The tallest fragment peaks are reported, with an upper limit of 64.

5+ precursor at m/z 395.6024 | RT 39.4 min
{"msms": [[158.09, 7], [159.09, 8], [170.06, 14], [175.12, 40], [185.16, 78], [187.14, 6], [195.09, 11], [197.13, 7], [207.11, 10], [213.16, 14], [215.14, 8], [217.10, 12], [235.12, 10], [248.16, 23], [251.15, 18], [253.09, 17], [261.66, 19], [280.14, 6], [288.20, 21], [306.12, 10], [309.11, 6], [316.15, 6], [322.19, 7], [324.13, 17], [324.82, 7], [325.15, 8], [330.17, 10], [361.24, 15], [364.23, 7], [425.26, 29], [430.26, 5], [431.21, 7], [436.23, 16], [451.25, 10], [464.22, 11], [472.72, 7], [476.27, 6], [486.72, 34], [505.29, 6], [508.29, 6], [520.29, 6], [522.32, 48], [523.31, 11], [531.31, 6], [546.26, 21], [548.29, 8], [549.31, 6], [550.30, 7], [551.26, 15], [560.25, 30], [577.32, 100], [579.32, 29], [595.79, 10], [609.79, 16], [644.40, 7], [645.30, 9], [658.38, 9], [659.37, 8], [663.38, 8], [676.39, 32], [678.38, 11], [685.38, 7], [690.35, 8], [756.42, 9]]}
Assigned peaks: [(158.09, "y1-NH3"), (175.12, "y1"), (195.09, "b2"), (261.66, "y4++"), (288.20, "y2"), (306.12, "b3-H2O"), (324.13, "b3"), (324.82, "b8+++"), (325.15, "b8+++ 13C"), (425.26, "y3"), (486.72, "b8++"), (505.29, "y4-NH3"), (522.32, "y4"), (560.25, "b9++"), (609.79, "b10++"), (645.30, "b11++"), (685.38, "y5"), (756.42, "y6")]
Shortlist:
1. HGEHERPEFVAYPHLR: high
PTMs: none
Calculated mass: 1972.9656 Da
Precursor mass error: +5.1 ppm
Explained intensity: 33%
Stretches of unproven order: H1-G2, H4-E8

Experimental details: The specimen is from Zalophus californianus. The peptides result from digestion with trypsin. Acquired on Orbitrap Fusion Lumos.